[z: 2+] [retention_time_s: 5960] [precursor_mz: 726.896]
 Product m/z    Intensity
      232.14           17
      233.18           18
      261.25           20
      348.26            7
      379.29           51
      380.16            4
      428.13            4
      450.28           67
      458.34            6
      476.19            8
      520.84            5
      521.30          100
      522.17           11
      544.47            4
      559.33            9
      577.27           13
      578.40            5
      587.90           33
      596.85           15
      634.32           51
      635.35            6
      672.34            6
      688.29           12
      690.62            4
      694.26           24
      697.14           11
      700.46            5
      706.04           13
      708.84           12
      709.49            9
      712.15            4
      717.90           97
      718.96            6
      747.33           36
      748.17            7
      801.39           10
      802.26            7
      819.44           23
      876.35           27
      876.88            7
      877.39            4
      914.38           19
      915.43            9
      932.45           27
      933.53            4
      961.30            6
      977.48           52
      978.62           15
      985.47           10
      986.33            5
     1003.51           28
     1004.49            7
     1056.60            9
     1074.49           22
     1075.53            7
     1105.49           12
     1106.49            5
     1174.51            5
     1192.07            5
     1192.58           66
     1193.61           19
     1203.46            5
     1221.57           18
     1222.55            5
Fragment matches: 232.14 (y(2)) | 379.29 (y(3)) | 450.28 (y(4)) | 521.30 (y(5)) | 634.32 (y(6)) | 747.33 (y(7)) | 876.35 (y(8)) | 977.48 (y(9)) | 1105.49 (y(10)) | 1192.58 (y(11)) | 596.85 (y(11)++) | 261.25 (b(2)) | 348.26 (b(3)) | 476.19 (b(4)) | 577.27 (b(5)) | 819.44 (b(7)) | 932.45 (b(8)) | 1003.51 (b(9)) | 1074.49 (b(10)) | 1221.57 (b(11)) | 1174.51 (y(11)-H2O) | 587.90 (y(11)-H2O++) | 458.34 (b(4)-H2O) | 559.33 (b(5)-H2O) | 688.29 (b(6)-H2O) | 801.39 (b(7)-H2O) | 914.38 (b(8)-H2O) | 985.47 (b(9)-H2O) | 1056.60 (b(10)-H2O) | 233.18 (a(2)) | 717.90 (precursor-H2O++) | 380.16 (y(3) 13C) | 522.17 (y(5) 13C) | 578.40 (b(5) 13C) | 635.35 (y(6) 13C) | 748.17 (y(7) 13C) | 933.53 (b(8) 13C) | 978.62 (y(9) 13C) | 986.33 (b(9)-H2O 13C) | 1004.49 (b(9) 13C) | 1075.53 (b(10) 13C) | 1106.49 (y(10) 13C) | 1193.61 (y(11) 13C) | 1222.55 (b(11) 13C)
Top candidate: FLSQTELIAAFGR (prob. 0.99)
Mods: none | Chemical formula: C67H105N17O19 | Explained intensity: 87% | Bond coverage: 10 of 12 | Source protein: Phycocyanin, alpha subunit (cpcA, B1X533) | Neutral mass: 1451.777 Da

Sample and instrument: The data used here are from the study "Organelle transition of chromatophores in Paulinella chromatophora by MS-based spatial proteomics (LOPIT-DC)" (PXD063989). The sample material stems from Paulinella chromatophora. Recorded for this sample: material: cells; channels: 10 differential centrifugation fractions plus whole cell lysate. Peptides were generated by digestion with trypsin. Instrument and fragmentation method: Orbitrap Fusion Lumos, CID. Fragment tolerance: 0.5 m/z.